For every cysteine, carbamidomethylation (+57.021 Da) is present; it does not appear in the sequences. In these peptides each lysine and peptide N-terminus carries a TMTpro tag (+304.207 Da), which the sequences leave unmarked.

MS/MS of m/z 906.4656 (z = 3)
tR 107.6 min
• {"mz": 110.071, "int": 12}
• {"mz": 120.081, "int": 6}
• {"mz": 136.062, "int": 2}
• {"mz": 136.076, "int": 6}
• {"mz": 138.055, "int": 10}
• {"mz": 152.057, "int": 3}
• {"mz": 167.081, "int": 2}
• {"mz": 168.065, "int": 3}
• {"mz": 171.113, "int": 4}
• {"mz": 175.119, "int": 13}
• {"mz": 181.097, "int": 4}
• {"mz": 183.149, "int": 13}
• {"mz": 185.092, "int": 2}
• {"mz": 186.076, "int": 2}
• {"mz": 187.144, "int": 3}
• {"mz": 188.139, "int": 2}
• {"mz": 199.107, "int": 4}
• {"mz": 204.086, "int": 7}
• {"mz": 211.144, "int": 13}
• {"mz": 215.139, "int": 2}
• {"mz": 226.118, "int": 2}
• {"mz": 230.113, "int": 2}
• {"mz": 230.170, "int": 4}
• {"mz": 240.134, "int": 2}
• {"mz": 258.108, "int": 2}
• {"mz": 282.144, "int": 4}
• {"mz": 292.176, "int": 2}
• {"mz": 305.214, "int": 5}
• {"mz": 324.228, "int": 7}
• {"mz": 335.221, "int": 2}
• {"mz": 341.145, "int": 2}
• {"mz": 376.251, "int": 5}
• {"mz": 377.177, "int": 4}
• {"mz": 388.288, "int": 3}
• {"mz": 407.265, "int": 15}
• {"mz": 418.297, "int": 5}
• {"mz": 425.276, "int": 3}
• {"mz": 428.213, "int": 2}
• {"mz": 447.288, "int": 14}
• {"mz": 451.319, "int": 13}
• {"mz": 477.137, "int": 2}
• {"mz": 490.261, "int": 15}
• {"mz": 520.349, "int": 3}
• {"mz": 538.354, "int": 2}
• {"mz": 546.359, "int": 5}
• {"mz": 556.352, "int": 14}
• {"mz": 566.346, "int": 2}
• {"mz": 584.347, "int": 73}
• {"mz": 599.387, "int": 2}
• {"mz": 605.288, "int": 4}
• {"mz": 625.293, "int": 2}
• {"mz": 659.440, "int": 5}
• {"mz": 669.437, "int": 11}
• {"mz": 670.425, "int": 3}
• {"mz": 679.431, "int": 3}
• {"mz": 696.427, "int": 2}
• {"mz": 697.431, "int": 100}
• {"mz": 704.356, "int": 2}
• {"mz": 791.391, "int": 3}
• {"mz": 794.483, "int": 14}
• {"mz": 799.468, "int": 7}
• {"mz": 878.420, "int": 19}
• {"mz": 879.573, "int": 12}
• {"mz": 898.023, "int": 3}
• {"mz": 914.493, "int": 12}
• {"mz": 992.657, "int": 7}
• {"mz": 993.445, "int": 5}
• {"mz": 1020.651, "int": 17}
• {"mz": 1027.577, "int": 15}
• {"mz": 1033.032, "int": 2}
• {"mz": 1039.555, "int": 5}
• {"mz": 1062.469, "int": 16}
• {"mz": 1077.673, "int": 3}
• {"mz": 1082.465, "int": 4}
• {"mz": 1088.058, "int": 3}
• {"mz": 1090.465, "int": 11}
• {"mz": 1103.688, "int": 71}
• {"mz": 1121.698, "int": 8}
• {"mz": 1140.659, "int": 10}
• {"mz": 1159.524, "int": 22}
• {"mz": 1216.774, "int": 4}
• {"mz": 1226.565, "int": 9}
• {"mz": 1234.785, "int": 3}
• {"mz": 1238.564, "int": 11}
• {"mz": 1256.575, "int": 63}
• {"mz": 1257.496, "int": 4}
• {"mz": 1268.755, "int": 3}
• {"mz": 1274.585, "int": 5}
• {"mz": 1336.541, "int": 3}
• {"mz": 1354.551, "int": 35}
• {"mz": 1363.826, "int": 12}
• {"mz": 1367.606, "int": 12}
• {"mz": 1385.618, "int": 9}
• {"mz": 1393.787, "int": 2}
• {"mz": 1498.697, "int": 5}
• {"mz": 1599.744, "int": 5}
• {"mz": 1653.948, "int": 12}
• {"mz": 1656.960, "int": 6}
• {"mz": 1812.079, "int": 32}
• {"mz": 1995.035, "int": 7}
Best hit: AAHLPLLTIEPPS[Phospho]DSSVDLSDR (confidence 0.99)
Mods: phosphorylation on S13; Elemental formula: C109[13C]7H191N28[15N]2O42P; Calculated monoisotopic mass: 2716.3645 Da; Error: +3.8 ppm; Intensity explained: 66%; Bond coverage: 18 of 21; Observed mass: 2716.375 Da; Residues whose order the peaks leave open: P12-S13, S20-D21
Fragment assignments:
  110.071 imm. H
  175.119 y1
  183.149 int LP-CO
  187.144 int LT-CO
  211.144 int LP
  215.139 int LT
  305.214 intact tag
  324.228 int LPL
  376.251 b1
  377.177 y3
  425.276 int PLLT
  447.288 b2
  477.137 int PPS[Phospho]D
  490.261 y4
  556.352 a3
  584.347 b3
  605.288 y5
  669.437 a4
  697.431 b4
  704.356 y6
  791.391 y7
  794.483 b5
  878.420 y8
  992.657 a7
  993.445 y9
  1020.651 b7
  1062.469 y10-H3PO4
  1103.688 b8-H2O
  1121.698 b8
  1159.524 y11-H3PO4
  1216.774 b9-H2O
  1234.785 b9
  1256.575 y12-H3PO4
  1257.496 y11
  1336.541 y12-H2O
  1354.551 y12
  1363.826 b10
  1385.618 y13-H3PO4
  1498.697 y14-H3PO4
  1599.744 y15-H3PO4

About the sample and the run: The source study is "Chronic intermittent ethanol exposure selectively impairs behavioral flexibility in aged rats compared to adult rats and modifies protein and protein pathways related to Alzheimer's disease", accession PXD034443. The sample under study is from Rattus norvegicus. The sample: material: hippocampus; time: young adult (8 weeks old at start); extract: phosphopeptide enrichment; tmt mix: ethanol gavage and water gavage rats; fraction: 10. The protease used was trypsin. Analysis was carried out on Q Exactive HF.